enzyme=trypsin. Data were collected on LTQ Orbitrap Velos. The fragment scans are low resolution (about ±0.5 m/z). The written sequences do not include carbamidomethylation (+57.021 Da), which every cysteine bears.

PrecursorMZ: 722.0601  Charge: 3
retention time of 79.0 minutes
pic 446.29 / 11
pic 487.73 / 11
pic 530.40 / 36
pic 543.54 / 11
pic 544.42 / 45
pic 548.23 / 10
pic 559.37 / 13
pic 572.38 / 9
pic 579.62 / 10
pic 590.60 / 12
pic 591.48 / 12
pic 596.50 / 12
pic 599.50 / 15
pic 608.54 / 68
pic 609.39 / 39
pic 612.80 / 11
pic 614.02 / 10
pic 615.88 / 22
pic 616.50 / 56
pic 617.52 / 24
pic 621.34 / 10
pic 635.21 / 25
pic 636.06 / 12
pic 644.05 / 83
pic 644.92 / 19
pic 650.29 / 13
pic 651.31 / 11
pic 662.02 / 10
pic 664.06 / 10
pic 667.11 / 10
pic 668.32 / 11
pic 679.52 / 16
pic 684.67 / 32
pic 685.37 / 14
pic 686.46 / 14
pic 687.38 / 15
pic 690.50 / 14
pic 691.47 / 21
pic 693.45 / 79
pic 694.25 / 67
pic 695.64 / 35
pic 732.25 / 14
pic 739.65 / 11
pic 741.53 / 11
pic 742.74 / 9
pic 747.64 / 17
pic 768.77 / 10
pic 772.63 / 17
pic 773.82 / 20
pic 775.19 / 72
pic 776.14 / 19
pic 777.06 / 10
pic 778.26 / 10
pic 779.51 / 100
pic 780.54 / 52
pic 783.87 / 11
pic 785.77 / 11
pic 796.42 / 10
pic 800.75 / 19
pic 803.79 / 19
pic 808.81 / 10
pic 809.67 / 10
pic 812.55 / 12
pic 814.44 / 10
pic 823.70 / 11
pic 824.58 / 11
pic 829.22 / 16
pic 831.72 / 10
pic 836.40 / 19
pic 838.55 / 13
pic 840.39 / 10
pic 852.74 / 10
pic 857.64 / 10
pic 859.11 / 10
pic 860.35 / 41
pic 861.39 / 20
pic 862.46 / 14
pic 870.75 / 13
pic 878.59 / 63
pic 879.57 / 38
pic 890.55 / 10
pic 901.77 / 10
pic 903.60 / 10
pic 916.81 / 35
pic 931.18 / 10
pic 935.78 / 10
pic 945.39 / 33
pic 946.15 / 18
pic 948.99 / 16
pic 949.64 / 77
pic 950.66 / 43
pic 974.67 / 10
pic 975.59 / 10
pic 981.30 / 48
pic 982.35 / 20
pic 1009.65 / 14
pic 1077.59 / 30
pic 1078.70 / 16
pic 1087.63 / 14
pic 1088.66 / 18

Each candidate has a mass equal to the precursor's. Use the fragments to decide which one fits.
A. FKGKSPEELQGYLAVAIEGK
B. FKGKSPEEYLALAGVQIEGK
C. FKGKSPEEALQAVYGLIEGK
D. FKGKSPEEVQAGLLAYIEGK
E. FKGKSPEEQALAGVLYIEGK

The answer is C. Matched b and y ions: 19 for A, 14 for B, 27 for C, 16 for D and 18 for E.

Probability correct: 0.99
Peak assignments:
446.29  y4
559.37  y5
616.50  y6
779.51  y7
878.59  y8
949.64  y9
1077.59  y10
852.74  y16^2
945.39  y18^2
903.60  b8
974.67  b9
1087.63  b10
544.42  b10^2
608.54  b11^2
644.05  b12^2
693.45  b13^2
775.19  b14^2
860.35  b16^2
981.30  b18^2
916.81  y17^2 or b17^2
617.52  y6 13C
780.54  y7 13C
879.57  y8 13C
950.66  y9 13C
1078.70  y10 13C